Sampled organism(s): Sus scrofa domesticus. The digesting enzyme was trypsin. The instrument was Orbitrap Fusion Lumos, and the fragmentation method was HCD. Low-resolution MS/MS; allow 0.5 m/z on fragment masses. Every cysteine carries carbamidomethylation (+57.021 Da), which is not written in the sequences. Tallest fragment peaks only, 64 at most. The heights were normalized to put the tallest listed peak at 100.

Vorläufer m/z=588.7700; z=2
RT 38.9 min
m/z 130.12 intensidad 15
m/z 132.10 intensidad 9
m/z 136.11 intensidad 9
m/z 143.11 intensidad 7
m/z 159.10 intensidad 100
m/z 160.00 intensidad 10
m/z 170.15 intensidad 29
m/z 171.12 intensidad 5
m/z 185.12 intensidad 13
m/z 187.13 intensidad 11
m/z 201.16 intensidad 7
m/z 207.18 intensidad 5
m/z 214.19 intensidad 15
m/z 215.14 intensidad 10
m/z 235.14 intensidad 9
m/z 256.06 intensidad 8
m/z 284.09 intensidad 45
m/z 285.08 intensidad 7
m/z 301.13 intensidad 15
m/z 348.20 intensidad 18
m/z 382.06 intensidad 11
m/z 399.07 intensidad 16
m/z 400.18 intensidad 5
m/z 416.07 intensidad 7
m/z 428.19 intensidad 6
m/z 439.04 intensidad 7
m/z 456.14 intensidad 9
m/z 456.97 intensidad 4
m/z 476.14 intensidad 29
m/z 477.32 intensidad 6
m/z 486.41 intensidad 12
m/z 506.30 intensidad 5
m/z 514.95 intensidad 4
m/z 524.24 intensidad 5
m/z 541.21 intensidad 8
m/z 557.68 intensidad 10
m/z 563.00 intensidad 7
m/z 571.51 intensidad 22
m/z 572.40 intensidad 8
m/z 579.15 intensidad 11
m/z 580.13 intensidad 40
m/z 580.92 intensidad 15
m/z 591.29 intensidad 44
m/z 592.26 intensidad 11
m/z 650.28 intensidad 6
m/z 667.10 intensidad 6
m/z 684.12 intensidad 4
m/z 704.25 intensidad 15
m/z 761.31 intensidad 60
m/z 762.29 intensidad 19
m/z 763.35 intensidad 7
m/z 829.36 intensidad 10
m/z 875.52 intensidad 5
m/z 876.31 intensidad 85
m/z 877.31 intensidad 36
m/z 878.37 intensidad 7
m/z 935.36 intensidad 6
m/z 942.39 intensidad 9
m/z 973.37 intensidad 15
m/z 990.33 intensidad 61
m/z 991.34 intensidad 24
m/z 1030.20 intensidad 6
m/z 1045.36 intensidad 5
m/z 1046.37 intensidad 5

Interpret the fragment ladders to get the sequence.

The neutral mass of the precursor (m/z 588.7700, 2+) is 1175.525 Da.

y series, C-terminal residue first, counted from water plus a proton (19.018):
y ion 185.12: +166.10 = a gap of unknown composition
y ion 348.20: +163.08 = Y
y ion 476.14: +127.94 = K/Q
y ion 591.29: +115.15 = D
y ion 704.25: +112.96 = L/I
y ion 761.31: +57.06 = G
y ion 876.31: +115.00 = D
y ion 990.33: +114.02 = N
Last y ion to whole peptide (MH+): 186.20 = W

In the b series, reading runs from the N-terminus and begins at a proton (1.007):
b2 301.13: +300.12 = perhaps H + Y, or N + W (order unknown)
b3 416.07: +114.94 = D
b ion 829.36: +413.29 = a gap of unknown composition
(MH+ - H2O) less the final b ion: 329.16 = a gap of unknown composition

Putting the steps together: WNDGLD(K/Q)Y[166.10 Da]. This is not a full sequence. Each L may be isoleucine.

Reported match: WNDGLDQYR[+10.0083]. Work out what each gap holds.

166.10: R[+10.0083], 166.109 by calculation
Total: 1175.524 Da calculated, 1175.525 Da from the precursor.

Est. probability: 99%
Identified fragments:
  136.11 imm Y
  185.12 y1
  284.09 b2-NH3
  301.13 b2
  348.20 y2
  399.07 b3-NH3
  400.18 b3-NH3 iso1
  416.07 b3
  456.14 b4-NH3
  476.14 y3
  477.32 y3 iso1
  580.13 precursor-H2O++
  591.29 y4
  592.26 y4 iso1
  684.12 b6-NH3
  704.25 y5
  761.31 y6
  762.29 y6 iso1
  829.36 b7
  876.31 y7
  877.31 y7 iso1
  973.37 y8-NH3
  990.33 y8
  991.34 y8 iso1